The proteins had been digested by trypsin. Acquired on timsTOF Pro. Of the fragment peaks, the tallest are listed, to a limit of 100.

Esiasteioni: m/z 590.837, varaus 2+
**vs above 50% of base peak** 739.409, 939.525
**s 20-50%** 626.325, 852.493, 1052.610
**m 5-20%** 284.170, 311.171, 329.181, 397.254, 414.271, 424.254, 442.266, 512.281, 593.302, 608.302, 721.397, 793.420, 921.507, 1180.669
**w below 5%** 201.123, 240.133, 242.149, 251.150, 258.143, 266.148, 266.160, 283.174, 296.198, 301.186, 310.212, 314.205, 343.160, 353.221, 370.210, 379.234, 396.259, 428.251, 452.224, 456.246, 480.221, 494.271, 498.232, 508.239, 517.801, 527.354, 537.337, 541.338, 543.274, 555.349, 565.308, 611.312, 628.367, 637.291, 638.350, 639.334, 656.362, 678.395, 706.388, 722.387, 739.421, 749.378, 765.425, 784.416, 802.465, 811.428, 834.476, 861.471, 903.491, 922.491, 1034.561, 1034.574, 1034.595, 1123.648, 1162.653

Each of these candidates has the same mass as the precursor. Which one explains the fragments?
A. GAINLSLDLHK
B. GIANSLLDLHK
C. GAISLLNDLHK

C - GAISLLNDLHK. Series b and y, matched ions: 9 for A, 8 for B and 16 for C.

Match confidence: 0.99
Fragment ions:
y2 284.170
y3 397.254
y4 512.281
y5 626.325
y6 739.409
y6^2 370.210
y7 852.493
y8 939.525
y9 1052.610
y10 1123.648
b3 242.149
b4 329.181
b5 442.266
b6 555.349
b8 784.416
b10 1034.561
y2-18 266.160
y4-18 494.271
y6-18 721.397
y6-17 722.387
y7-18 834.476
y8-18 921.507
y8-17 922.491
y9-18 1034.595
y9-18^2 517.801
b4-18 311.171
b5-18 424.254
b6-18 537.337
a4 301.186
a5 414.271
a6 527.354
precursor 1180.669
int. IS 201.123
int. LH 251.150
int. ISL-18 296.198
int. ISL 314.205
int. LND 343.160
int. SLLN 428.251
int. LLND 456.246
int. NDLH 480.221